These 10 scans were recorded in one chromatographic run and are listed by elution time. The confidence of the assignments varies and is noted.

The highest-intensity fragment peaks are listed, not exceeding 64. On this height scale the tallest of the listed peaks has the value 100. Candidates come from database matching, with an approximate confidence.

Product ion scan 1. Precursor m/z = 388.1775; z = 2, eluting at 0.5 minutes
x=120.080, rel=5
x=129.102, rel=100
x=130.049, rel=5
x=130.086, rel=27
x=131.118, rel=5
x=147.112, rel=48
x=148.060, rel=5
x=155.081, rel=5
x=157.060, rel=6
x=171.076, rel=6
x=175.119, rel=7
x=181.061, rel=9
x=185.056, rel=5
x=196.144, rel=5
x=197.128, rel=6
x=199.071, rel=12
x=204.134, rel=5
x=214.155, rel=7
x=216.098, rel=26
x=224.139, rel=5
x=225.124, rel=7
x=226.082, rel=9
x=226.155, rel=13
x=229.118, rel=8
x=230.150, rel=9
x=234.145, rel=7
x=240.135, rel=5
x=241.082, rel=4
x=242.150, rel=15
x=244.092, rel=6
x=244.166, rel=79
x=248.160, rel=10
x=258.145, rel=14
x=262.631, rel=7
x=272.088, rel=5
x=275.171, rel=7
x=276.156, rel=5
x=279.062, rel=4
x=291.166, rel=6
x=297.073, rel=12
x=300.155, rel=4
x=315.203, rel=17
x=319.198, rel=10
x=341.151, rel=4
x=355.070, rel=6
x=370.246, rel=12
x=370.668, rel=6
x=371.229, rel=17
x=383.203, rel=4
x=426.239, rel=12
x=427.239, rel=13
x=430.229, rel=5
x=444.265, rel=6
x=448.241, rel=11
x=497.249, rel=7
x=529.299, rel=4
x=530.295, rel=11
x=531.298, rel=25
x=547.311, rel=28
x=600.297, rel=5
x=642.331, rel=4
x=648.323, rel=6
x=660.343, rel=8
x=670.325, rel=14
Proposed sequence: not identified
Measured neutral mass: 774.340 Da

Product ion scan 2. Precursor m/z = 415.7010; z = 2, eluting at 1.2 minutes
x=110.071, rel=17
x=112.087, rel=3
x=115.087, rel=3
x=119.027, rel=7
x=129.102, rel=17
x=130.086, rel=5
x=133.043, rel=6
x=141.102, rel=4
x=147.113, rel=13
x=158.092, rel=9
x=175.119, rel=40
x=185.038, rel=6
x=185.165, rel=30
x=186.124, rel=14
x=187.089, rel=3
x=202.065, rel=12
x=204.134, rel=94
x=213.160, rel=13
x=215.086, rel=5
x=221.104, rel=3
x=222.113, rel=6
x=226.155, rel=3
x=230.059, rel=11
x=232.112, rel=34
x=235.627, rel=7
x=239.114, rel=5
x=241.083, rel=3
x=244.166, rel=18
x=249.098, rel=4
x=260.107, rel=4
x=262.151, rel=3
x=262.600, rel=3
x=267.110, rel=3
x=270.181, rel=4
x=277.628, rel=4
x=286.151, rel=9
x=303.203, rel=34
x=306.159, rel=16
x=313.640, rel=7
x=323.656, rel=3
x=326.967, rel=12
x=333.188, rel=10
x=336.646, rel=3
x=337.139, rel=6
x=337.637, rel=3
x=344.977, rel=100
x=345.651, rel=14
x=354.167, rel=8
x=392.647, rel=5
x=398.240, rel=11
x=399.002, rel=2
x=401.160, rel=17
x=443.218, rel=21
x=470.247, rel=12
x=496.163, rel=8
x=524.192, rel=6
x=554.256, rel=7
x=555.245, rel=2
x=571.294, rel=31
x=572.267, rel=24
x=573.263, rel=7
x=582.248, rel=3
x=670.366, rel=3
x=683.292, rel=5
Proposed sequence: C[+57.0215]VTHASR [0.99]
Measured neutral mass: 829.387 Da
Ion assignments: 110.071 (imm H); 112.087 (imm R-17); 133.043 (a1); 158.092 (y1-17); 175.119 (y1); 232.112 (a2); 235.627 (y4^2); 260.107 (b2); 262.151 (y2); 286.151 (y5^2); 333.188 (y3); 470.247 (y4); 571.294 (y5); 670.366 (y6)

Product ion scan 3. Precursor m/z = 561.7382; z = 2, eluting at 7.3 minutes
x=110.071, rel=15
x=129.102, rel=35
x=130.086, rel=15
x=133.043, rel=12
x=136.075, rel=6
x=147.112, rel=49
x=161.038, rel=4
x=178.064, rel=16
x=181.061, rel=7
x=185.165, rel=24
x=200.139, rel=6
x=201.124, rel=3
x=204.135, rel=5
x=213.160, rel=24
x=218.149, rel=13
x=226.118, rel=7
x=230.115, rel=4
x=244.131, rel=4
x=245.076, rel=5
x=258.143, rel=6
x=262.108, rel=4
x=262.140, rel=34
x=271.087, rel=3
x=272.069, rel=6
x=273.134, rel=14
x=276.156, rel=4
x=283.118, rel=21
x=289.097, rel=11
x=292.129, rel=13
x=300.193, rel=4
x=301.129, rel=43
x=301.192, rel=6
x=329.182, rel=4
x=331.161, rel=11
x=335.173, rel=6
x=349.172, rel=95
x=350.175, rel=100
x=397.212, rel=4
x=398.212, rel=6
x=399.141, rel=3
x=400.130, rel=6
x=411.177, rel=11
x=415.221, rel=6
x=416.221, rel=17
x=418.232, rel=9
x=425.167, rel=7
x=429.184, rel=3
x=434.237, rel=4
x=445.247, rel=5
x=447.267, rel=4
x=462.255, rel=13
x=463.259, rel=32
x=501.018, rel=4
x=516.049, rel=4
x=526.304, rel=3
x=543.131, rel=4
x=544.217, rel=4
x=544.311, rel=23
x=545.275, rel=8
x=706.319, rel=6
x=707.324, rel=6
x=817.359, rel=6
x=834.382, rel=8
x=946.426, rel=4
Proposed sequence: C[+57.0215]QQC[+57.0215]QAEAK [0.99]
Protein's organism: Homo sapiens; Measured neutral mass: 1121.462 Da
Ion assignments: 129.102 (y1-18); 130.086 (y1-17); 133.043 (a1); 147.112 (y1); 200.139 (y2-18); 201.124 (y2-17); 218.149 (y2); 271.087 (b2-18); 272.069 (b2-17); 289.097 (b2); 329.182 (y3-18); 399.141 (b3-18); 400.130 (b3-17); 418.232 (y4); 706.319 (y6); 817.359 (y7-17); 834.382 (y7)

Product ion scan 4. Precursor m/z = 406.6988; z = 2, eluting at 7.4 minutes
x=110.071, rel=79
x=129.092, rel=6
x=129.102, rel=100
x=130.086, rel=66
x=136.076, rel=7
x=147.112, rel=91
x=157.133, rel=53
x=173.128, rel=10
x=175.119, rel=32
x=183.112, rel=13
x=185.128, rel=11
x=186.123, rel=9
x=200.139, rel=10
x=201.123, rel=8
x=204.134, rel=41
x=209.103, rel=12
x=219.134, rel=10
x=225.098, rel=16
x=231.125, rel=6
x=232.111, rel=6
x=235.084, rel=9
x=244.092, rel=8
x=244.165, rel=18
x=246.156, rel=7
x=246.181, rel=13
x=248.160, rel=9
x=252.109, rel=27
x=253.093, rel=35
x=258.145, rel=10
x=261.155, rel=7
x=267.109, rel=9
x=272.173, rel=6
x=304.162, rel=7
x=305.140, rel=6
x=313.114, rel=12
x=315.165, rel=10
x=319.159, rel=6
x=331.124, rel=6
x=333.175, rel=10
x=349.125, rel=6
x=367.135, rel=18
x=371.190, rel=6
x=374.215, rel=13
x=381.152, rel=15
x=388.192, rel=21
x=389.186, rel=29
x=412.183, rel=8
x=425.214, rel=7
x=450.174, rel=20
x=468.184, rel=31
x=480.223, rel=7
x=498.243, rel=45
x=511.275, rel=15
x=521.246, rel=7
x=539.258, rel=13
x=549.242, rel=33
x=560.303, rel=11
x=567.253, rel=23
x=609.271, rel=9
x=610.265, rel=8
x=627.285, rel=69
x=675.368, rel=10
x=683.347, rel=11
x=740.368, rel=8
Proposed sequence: DHNIEGK [0.98]
Protein's organism: Homo sapiens; Measured neutral mass: 811.383 Da
Ion assignments: 110.071 (imm H); 129.102 (y1-18); 130.086 (y1-17); 147.112 (y1); 186.123 (y2-18); 204.134 (y2); 225.098 (a2); 235.084 (b2-18); 253.093 (b2); 315.165 (y3-18); 333.175 (y3); 349.125 (b3-18); 367.135 (b3); 480.223 (b4); 560.303 (y5)

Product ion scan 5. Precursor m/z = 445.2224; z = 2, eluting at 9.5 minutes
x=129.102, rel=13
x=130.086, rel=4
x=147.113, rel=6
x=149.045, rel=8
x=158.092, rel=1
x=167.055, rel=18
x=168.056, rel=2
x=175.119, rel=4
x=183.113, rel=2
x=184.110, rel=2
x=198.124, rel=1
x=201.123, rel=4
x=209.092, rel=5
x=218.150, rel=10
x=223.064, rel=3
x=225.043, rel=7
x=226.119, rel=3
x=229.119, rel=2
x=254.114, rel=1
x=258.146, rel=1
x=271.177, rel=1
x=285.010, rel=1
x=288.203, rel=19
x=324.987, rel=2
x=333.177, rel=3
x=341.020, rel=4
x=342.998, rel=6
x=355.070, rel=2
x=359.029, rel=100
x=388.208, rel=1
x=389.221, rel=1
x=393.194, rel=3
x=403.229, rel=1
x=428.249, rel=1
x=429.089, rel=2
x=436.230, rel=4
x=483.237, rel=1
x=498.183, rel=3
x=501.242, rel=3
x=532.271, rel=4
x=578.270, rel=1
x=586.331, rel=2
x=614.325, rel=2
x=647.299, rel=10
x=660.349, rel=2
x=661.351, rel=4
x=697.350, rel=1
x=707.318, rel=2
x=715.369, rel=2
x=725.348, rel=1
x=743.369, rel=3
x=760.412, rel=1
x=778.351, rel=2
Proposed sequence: NKDDELR [0.90]
Protein's organism: Homo sapiens; Measured neutral mass: 888.430 Da
Ion assignments: 158.092 (y1-17); 175.119 (y1); 226.119 (b2-17); 271.177 (y2-17); 288.203 (y2); 532.271 (y4); 647.299 (y5)

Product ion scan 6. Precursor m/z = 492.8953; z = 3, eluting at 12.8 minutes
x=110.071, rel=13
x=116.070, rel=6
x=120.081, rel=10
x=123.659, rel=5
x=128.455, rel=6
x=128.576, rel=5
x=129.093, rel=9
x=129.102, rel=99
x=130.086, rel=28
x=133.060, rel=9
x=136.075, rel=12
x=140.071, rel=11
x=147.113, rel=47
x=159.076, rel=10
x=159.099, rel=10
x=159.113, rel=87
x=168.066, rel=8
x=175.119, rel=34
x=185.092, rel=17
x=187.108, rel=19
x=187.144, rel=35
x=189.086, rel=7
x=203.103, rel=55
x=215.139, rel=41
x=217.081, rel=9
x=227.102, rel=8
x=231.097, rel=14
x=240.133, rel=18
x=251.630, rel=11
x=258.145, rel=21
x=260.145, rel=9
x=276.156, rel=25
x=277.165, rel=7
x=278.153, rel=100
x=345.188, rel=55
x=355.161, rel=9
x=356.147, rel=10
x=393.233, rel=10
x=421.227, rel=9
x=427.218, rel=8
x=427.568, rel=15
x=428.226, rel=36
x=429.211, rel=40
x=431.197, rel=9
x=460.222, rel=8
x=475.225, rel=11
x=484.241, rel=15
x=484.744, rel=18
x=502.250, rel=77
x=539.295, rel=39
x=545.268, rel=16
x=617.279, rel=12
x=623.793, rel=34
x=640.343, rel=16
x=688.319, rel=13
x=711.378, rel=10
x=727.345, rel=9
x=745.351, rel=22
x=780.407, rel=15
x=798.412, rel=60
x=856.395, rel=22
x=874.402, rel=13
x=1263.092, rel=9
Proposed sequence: TEDEKEKDPEEK [0.99]
Protein's organism: Homo sapiens; Measured neutral mass: 1475.664 Da
Ion assignments: 129.102 (y1-18); 130.086 (y1-17); 147.113 (y1); 203.103 (y3^2); 231.097 (b2); 251.630 (y4^2); 258.145 (y2-18); 276.156 (y2); 356.147 (internal-PEE); 484.241 (y4-18); 502.250 (y4); 617.279 (y5); 623.793 (y10^2); 688.319 (y11^2); 856.395 (y7-18); 874.402 (y7)

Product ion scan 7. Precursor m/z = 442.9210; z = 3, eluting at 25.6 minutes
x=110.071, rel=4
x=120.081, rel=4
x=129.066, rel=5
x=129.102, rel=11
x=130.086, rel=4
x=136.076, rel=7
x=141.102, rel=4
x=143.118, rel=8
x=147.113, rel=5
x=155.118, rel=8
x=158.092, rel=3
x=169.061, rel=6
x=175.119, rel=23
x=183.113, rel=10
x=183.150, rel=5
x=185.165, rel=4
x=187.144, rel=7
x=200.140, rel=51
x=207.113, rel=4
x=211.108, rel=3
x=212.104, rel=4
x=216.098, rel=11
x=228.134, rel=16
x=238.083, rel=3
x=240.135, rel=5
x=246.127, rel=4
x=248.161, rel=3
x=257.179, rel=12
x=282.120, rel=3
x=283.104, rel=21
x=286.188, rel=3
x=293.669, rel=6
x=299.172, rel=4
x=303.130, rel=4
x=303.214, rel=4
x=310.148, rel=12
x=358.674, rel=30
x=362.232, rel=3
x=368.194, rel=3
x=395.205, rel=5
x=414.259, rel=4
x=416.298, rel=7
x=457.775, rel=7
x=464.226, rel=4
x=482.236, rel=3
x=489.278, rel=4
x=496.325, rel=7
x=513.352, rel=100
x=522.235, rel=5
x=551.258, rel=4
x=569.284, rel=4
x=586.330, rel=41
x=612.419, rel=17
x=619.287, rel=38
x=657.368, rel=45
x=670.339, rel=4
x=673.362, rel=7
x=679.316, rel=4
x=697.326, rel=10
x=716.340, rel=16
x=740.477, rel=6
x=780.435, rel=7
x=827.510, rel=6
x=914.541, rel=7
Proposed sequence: QGNLSSQVPLKR [0.99]
Protein's organism: Homo sapiens; Measured neutral mass: 1325.741 Da
Ion assignments: 158.092 (a2); 169.061 (b2-17); 175.119 (y1); 200.140 (y3-17^2); 216.098 (internal-SQ); 228.134 (internal-NL); 257.179 (y4^2); 282.120 (b3-18); 283.104 (b3-17); 286.188 (y2-17); 303.130 (internal-SSQ); 303.214 (y2); 362.232 (y6-17^2); 395.205 (b4-18); 414.259 (y7^2); 416.298 (y3); 457.775 (y8^2); 482.236 (b5-18); 496.325 (y4-17); 513.352 (y4); 612.419 (y5); 697.326 (b7-18); 740.477 (y6); 827.510 (y7); 914.541 (y8)

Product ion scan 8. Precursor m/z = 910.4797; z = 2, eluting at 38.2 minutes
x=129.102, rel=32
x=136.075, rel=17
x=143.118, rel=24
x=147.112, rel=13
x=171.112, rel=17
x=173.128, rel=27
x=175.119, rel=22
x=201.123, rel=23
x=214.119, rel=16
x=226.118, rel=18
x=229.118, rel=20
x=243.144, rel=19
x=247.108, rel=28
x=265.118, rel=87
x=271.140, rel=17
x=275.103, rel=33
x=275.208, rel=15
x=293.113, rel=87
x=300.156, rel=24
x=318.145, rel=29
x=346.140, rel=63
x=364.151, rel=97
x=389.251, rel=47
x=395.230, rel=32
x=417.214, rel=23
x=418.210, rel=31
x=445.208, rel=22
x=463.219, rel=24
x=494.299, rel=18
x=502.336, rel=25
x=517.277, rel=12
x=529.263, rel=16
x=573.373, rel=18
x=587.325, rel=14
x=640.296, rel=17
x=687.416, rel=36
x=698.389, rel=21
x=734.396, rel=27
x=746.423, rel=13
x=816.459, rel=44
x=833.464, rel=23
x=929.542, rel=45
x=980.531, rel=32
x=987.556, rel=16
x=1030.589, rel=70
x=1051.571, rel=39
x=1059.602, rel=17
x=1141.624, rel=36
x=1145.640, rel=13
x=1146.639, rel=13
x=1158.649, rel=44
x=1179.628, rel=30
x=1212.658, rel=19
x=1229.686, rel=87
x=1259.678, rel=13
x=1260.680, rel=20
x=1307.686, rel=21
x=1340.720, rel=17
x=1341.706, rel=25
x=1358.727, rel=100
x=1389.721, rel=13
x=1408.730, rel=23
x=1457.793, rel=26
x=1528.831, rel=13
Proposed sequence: KDPATQQAFVFGQNLR [0.90]
Protein's organism: Homo sapiens; Measured neutral mass: 1818.945 Da
Ion assignments: 175.119 (y1); 226.118 (b2-18); 587.325 (y5); 734.396 (y6); 833.464 (y7); 980.531 (y8); 1051.571 (y9); 1179.628 (y10); 1307.686 (y11); 1408.730 (y12)

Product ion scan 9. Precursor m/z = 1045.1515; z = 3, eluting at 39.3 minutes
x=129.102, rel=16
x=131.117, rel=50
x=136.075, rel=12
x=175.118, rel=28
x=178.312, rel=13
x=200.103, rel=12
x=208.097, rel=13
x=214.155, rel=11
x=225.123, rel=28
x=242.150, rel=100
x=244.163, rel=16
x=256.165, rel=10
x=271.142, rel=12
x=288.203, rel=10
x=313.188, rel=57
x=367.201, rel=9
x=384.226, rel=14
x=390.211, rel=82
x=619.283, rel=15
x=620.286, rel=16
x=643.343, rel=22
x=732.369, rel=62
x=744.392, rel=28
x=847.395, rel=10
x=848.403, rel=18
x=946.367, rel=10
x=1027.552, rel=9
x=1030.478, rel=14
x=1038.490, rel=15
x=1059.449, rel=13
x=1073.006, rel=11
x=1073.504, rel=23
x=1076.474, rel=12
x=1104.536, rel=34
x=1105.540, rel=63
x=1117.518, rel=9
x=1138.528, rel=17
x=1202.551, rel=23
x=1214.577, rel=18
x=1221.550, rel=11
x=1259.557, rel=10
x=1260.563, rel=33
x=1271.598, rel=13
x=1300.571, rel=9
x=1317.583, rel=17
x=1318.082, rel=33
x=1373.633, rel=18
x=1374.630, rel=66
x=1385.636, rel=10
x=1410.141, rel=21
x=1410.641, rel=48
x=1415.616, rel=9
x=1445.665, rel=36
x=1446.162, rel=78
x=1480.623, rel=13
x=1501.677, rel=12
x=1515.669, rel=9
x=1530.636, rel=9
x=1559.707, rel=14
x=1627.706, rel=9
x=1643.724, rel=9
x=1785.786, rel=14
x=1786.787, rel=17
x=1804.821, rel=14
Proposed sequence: QIC[+57.0215]C[+57.0215]HTYLLTNAVSSNGPSGNDTPEELR [0.90]
Protein's organism: Homo sapiens; Measured neutral mass: 3132.433 Da
Ion assignments: 136.075 (imm Y); 175.118 (y1); 214.155 (a2); 225.123 (b2-17); 242.150 (b2); 288.203 (y2); 643.343 (y5); 744.392 (y6); 946.367 (b7-17); 1030.478 (y9); 1059.449 (b8-17); 1076.474 (b8); 1117.518 (y10); 1214.577 (y11); 1271.598 (y12); 1385.636 (y13); 1559.707 (y15)

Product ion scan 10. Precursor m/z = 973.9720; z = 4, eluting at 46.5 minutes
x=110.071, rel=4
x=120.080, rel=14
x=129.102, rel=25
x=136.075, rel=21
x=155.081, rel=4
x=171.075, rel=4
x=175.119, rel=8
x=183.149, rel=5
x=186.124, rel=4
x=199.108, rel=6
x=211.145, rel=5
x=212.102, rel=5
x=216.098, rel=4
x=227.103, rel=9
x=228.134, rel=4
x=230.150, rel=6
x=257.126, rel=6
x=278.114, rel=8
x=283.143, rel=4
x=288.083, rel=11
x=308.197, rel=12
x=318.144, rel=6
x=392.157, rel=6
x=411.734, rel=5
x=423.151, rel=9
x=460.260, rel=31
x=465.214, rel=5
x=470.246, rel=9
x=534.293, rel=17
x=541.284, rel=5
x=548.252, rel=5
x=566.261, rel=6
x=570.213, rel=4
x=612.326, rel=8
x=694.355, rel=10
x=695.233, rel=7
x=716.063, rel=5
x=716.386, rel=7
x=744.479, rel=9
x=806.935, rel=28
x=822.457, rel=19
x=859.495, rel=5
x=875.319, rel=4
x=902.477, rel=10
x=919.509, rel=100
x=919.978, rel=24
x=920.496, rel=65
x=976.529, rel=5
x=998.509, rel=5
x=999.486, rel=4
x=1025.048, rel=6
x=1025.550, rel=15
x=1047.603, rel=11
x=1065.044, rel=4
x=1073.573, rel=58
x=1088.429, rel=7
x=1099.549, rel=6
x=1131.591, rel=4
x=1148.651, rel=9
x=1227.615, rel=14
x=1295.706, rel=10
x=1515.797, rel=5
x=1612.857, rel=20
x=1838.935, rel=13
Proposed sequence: GDDYFNYNVQQTSTNPPLPEPGYFTKPPIAAHASR [0.99]
Protein's organism: Homo sapiens; Measured neutral mass: 3891.859 Da
Ion assignments: 110.071 (imm H); 120.080 (imm F); 136.075 (imm Y); 155.081 (internal-PG); 175.119 (y1); 183.149 (internal-PL-28); 199.108 (internal-PE-28); 211.145 (internal-PL); 212.102 (internal-NP); 216.098 (internal-TN); 227.103 (internal-PE); 228.134 (internal-VQ); 230.150 (internal-TK); 257.126 (internal-QQ); 278.114 (internal-NY); 288.083 (b3); 308.197 (internal-PPL); 318.144 (internal-PGY); 392.157 (internal-NYN); 411.734 (y8^2); 460.260 (y9^2); 465.214 (internal-PGYF); 470.246 (y4); 534.293 (internal-PPLPE); 541.284 (y5); 566.261 (internal-PGYFT); 612.326 (y6); 694.355 (internal-PGYFTK); 695.233 (b6-17); 806.935 (y15^2); 822.457 (y8); 875.319 (b7); 902.477 (y9-17); 919.509 (y9); 919.978 (y17^2); 976.529 (y18^2); 1025.048 (y19^2); 1025.550 (y19^2 iso1); 1047.603 (y10); 1073.573 (y20^2); 1088.429 (b9); 1148.651 (y11); 1515.797 (y14); 1612.857 (y15); 1838.935 (y17)

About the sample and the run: Origin (species): Homo sapiens. Recorded for this sample: strain: HEK293T; material: cells; genotype: control vector; treatment: control (empty vector); extract: anti-Flag immunoprecipitation. The peptides result from digestion with trypsin. Instrument: Orbitrap Fusion Lumos, HCD.